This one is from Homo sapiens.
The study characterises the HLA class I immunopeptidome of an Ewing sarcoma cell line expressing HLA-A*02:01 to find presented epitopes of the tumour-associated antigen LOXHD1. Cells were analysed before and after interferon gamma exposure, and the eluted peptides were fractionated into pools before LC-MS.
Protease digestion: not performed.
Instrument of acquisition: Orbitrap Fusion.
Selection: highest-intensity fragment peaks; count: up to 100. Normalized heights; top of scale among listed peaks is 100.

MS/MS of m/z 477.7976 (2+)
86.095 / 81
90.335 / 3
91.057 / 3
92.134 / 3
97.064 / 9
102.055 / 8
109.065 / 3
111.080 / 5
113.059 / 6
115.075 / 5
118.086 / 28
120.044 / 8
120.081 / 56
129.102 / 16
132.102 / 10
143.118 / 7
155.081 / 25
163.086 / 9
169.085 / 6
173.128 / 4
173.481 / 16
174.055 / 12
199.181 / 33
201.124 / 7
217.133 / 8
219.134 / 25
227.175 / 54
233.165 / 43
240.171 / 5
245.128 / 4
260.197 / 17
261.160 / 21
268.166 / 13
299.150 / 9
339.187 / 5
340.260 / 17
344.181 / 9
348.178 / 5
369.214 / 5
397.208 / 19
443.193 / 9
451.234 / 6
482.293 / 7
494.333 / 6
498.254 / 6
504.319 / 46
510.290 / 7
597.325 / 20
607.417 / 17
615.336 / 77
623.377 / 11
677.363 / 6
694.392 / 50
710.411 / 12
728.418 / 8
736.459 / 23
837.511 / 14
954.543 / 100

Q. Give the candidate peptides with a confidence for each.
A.
- LLLPGLETV - near certain, 99%

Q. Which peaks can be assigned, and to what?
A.
y1	118.086
y2	219.134
y3	348.178
y6	615.336
y7	728.418
b2	227.175
b3	340.260
b5	494.333
b6	607.417
b7	736.459
b8	837.511
y2-H2O	201.124
y6-H2O	597.325
y7-H2O	710.411
a2	199.181
int PG	155.081
int LPG	268.166
int LET	344.181
int PGLE	397.208
int PGLET	498.254
immonium L/I	86.095
immonium E	102.055

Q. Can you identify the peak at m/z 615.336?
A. m/z 615.336 is y6: the last 6 residues (PGLETV), charge 1+.